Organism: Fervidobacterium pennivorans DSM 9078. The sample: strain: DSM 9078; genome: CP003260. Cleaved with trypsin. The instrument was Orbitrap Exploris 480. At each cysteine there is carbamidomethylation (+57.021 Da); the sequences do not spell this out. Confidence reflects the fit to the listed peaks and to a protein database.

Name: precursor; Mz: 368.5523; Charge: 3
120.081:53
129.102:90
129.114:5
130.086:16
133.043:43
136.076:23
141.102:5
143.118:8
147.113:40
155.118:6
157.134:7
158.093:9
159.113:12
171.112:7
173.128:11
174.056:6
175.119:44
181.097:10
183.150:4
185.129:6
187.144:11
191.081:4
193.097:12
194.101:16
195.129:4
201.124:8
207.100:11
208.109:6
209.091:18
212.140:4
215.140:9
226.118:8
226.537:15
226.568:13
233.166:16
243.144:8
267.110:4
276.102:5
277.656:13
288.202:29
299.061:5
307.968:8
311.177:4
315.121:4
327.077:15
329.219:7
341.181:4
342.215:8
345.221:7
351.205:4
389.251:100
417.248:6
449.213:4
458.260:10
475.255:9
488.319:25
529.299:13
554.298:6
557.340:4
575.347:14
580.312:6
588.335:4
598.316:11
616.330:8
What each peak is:
m/z 129.114: imm(R)
m/z 158.093: y1-NH3
m/z 175.119: y1
m/z 195.129: y3²⁺
m/z 212.140: b2-H2O
m/z 288.202: y2
m/z 329.219: b3
m/z 389.251: y3
m/z 458.260: b4
m/z 488.319: y4
m/z 529.299: b5
m/z 557.340: y5-H2O
m/z 575.347: y5
m/z 588.335: a6
m/z 598.316: b6-H2O
m/z 616.330: b6
Call: KTVEASVTLR (99%)
Theoretical neutral mass: 1102.6346 Da | Error: +0.4 ppm | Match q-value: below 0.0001 | From protein: TIGR00153 family protein (Ferpe_1754, H9UE64) | Protein's organism: Fervidobacterium pennivorans | Order not shown by the fragments: K1-V3